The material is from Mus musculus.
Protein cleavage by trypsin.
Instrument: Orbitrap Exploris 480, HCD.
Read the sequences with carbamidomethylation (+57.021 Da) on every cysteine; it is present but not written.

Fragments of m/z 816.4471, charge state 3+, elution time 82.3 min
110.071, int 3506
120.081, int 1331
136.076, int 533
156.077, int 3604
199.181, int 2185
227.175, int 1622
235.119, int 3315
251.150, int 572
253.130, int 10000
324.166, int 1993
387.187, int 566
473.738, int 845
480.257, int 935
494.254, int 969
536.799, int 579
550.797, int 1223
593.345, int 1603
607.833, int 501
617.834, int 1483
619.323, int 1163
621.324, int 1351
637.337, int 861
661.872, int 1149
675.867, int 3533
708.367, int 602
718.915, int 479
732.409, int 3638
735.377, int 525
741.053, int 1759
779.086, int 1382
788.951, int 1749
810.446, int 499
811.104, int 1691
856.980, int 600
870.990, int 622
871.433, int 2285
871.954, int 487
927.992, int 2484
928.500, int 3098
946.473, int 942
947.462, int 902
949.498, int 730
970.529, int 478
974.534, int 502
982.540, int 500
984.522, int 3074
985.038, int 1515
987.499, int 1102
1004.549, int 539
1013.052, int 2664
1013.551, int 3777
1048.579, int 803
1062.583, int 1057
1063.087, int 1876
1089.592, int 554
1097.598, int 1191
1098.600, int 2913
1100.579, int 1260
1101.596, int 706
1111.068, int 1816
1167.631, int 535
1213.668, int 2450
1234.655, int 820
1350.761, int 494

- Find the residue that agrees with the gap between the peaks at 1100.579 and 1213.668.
  For a gap of 113.089, the match is leucine or isoleucine (L/I), with residue mass 113.084.

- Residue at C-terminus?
  Histidine, written H.

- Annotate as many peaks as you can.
  y1 +H 156.077
y2 +P 253.130
y3 +A 324.166
y5 +GV 480.257
y6 +L 593.345
y7 +D 708.367
y8 +Y 871.433
y9 +I 984.522
y10 +L 1097.598
y11 +H 1234.655
y11²⁺ 617.834
y17²⁺ 974.534
y20²⁺ +TGD 1111.068
y20³⁺ 741.053
y21²⁺ +L 1167.631
b2 +IL 227.175
b6 637.337
b9 +VNH 987.499
b9²⁺ 494.254
b10 +L 1100.579
b10²⁺ 550.797
b11 +I 1213.668
b12²⁺ +H 675.867
b13²⁺ +L 732.409
b14²⁺ +I 788.951
b16²⁺ +YD 927.992
b18²⁺ +LG 1013.052
b19²⁺ +V 1062.583
y2-H2O 235.119
b6-H2O 619.323
b20-NH3²⁺ 1089.592
a2 199.181
parent-H2O³⁺ 810.446
internal HL 251.150
internal LTGD 387.187
imm H 110.071
imm Y 136.076
b16²⁺ isotope 928.500
b18²⁺ isotope 1013.551
b19²⁺ isotope 1063.087

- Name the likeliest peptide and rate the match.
  ILTGDHVNHLIHLIYDLGVAPH
Est. probability: 99%